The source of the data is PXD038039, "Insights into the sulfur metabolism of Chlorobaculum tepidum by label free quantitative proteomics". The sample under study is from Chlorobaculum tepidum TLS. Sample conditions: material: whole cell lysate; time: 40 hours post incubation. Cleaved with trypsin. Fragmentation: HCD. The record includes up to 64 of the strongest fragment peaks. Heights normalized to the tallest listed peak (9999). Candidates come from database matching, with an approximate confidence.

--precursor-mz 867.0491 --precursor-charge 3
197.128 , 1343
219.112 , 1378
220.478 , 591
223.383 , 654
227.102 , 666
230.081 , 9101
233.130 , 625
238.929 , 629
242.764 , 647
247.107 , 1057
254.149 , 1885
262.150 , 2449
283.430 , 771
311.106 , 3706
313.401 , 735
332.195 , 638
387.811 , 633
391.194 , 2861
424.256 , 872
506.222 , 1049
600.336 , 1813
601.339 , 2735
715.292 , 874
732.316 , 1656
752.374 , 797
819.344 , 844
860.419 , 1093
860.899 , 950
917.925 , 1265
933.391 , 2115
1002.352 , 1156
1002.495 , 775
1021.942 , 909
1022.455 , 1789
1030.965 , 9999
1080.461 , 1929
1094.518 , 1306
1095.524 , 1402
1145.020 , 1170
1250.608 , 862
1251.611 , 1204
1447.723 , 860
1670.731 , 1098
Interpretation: YM[Oxidation]LDPENQRENLFNSPEDESR
Match confidence: very high
Mods: oxidation on M2; Matched intensity: 48%; Backbone bonds with an ion: 11 of 20; Protein match: YecA family protein (CT1066, Q8KDI4); Measured neutral mass: 2598.125 Da
Explained peaks: {"y2": 262.150, "y3": 391.194, "y4": 506.222, "y6": 732.316, "y7": 819.344, "y8": 933.391, "y9": 1080.461, "y14(2+)": 860.899, "y15(2+)": 917.925, "y17(2+)": 1030.965, "y19(2+)": 1145.020, "b2": 311.106, "y6-NH3": 715.292, "y17-NH3(2+)": 1022.455, "b2-CH4SO": 247.107, "internal-PE": 227.102}